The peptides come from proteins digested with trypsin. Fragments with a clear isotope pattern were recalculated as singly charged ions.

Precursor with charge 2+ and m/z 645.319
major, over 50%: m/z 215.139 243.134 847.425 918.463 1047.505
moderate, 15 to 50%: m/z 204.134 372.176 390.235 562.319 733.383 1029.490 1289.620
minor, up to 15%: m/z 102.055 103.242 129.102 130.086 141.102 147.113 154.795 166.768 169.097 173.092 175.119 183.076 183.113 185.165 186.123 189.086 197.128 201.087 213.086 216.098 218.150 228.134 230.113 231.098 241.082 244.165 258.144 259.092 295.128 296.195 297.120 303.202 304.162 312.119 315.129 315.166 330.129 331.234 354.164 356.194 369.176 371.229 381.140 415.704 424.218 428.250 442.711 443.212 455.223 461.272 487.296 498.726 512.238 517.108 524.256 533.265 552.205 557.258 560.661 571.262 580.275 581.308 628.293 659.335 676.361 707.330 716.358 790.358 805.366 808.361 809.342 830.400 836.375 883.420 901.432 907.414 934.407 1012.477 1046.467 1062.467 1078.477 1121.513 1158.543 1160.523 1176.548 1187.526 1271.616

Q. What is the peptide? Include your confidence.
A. LEEANGNTASVGK (firm, 99%)

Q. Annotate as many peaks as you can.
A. 147.113 (y1); 204.134 (y2); 303.202 (y3); 390.235 (y4); 461.272 (y5); 562.319 (y6); 676.361 (y7); 733.383 (y8); 847.425 (y9); 424.218 (y9^2+); 918.463 (y10); 1047.505 (y11); 524.256 (y11^2+); 1176.548 (y12); 243.134 (b2); 372.176 (b3); 443.212 (b4); 557.258 (b5); 129.102 (y1-18); 130.086 (y1-17); 186.123 (y2-18); 659.335 (y7-17); 716.358 (y8-17); 830.400 (y9-17); 415.704 (y9-17^2+); 901.432 (y10-17); 1029.490 (y11-18); 1158.543 (y12-18); 354.164 (b3-18); 215.139 (a2); 173.092 (TA internal); 183.076 (EA-18 internal); 201.087 (EA internal); 216.098 (NT internal); 231.098 (EE-28 internal); 241.082 (EE-18 internal); 258.144 (ASV internal); 259.092 (EE internal); 297.120 (EAN-18 internal); 312.119 (EEA-18 internal); 315.129 (EAN internal); 315.166 (ASVG internal); 330.129 (EEA internal); 102.055 (E immonium)

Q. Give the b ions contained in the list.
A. b2, b3, b4 and b5.

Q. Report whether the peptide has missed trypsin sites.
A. No, none.

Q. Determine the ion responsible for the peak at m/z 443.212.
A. m/z 443.212 corresponds to b4, i.e. the first 4 residues (LEEA), charge 1+.